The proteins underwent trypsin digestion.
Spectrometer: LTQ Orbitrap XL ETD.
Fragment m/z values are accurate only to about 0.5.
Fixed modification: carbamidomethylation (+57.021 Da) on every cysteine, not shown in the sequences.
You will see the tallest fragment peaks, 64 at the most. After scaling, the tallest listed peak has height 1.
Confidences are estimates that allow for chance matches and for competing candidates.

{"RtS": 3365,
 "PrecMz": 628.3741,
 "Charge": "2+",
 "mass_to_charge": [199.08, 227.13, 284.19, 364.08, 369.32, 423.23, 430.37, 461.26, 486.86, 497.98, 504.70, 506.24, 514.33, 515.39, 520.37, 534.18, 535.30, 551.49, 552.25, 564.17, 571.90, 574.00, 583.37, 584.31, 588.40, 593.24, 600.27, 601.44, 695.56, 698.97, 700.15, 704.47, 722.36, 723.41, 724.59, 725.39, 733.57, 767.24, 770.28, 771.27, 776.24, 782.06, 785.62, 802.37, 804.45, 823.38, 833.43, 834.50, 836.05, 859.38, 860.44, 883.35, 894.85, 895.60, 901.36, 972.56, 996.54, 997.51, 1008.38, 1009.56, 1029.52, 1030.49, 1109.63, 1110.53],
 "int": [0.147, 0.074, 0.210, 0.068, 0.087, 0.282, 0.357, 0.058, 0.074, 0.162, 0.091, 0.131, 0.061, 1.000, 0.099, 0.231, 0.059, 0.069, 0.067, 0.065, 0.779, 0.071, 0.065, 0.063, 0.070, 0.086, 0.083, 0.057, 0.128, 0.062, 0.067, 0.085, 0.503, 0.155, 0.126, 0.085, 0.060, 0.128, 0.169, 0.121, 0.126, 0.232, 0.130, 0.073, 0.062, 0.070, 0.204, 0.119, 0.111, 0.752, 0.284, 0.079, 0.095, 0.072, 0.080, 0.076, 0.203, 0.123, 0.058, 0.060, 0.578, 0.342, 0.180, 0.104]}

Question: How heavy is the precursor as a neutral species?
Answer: Take the m/z, subtract 1.00728, multiply what remains by 2, and you get 1254.734 Da.

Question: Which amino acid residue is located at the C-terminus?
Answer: Lysine (K)

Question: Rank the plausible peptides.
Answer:
* ILGLHVAEYLK: 0.99

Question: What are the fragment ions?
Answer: [(199.08, "a2+"), (227.13, "b2+"), (284.19, "b3+"), (369.32, "a4+"), (423.23, "y3+"), (430.37, "y7++"), (486.86, "y8++"), (506.24, "y9-H2O++ or a5+"), (515.39, "y9++"), (534.18, "b5+ or y4-H2O+"), (552.25, "y4+"), (571.90, "y10++"), (704.47, "b7+"), (722.36, "y6+"), (723.41, "y6+ M+1"), (833.43, "b8+"), (834.50, "b8+ M+1"), (859.38, "y7+"), (860.44, "y7+ M+1"), (972.56, "y8+"), (996.54, "b9+"), (997.51, "b9+ M+1"), (1029.52, "y9+"), (1030.49, "y9+ M+1"), (1109.63, "b10+"), (1110.53, "b10+ M+1")]

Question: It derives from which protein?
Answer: 60S ribosomal protein L5 (TCDM_07951, V5BHY0), residues 170 to 180.

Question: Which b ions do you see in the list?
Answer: b2, b3, b7, b8, b9 and b10.